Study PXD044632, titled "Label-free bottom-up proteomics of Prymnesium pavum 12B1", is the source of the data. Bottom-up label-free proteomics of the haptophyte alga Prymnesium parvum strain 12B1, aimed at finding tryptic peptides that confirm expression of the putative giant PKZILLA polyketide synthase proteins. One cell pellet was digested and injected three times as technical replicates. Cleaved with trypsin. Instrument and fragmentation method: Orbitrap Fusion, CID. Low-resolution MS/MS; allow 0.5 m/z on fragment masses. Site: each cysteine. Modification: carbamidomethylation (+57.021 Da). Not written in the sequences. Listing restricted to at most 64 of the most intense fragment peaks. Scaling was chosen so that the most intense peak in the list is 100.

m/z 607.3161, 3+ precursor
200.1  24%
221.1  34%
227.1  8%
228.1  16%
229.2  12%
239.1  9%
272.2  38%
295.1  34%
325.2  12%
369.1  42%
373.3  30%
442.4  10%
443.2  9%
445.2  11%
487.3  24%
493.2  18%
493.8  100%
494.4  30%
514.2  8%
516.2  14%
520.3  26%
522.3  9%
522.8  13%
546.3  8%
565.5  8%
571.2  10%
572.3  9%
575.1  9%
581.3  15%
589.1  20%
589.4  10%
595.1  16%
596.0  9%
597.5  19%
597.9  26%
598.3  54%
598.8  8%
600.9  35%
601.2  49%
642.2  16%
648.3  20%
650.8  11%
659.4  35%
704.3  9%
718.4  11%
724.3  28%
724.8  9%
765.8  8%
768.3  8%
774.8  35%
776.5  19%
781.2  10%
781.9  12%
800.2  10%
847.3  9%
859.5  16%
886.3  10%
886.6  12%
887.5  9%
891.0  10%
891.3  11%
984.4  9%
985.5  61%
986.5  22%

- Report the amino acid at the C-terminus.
  Arginine [R].

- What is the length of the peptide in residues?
  16 amino acid residues.

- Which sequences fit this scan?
  FAQQAITNVAQQFTPR - 99%

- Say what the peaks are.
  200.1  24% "n/a"
221.1  34% "n/a"
227.1  8% "n/a"
228.1  16% "n/a"
229.2  12% "n/a"
239.1  9% "n/a"
272.2  38% "y2"
295.1  34% "n/a"
325.2  12% "n/a"
369.1  42% "n/a"
373.3  30% "y3"
442.4  10% "n/a"
443.2  9% "n/a"
445.2  11% "n/a"
487.3  24% "b9^2"
493.2  18% "n/a"
493.8  100% "n/a"
494.4  30% "n/a"
514.2  8% "n/a"
516.2  14% "n/a"
520.3  26% "y4"
522.3  9% "n/a"
522.8  13% "b10^2"
546.3  8% "b5"
565.5  8% "n/a"
571.2  10% "n/a"
572.3  9% "n/a"
575.1  9% "n/a"
581.3  15% "y10^2"
589.1  20% "n/a"
589.4  10% "n/a"
595.1  16% "n/a"
596.0  9% "n/a"
597.5  19% "n/a"
597.9  26% "n/a"
598.3  54% "n/a"
598.8  8% "n/a"
600.9  35% "n/a"
601.2  49% "prec-H2O^3"
642.2  16% "n/a"
648.3  20% "y5"
650.8  11% "b12^2"
659.4  35% "b6"
704.3  9% "n/a"
718.4  11% "n/a"
724.3  28% "b13^2"
724.8  9% "n/a"
765.8  8% "n/a"
768.3  8% "n/a"
774.8  35% "b14^2"
776.5  19% "y6"
781.2  10% "n/a"
781.9  12% "n/a"
800.2  10% "n/a"
847.3  9% "y7"
859.5  16% "n/a"
886.3  10% "n/a"
886.6  12% "n/a"
887.5  9% "n/a"
891.0  10% "n/a"
891.3  11% "n/a"
984.4  9% "n/a"
985.5  61% "n/a"
986.5  22% "n/a"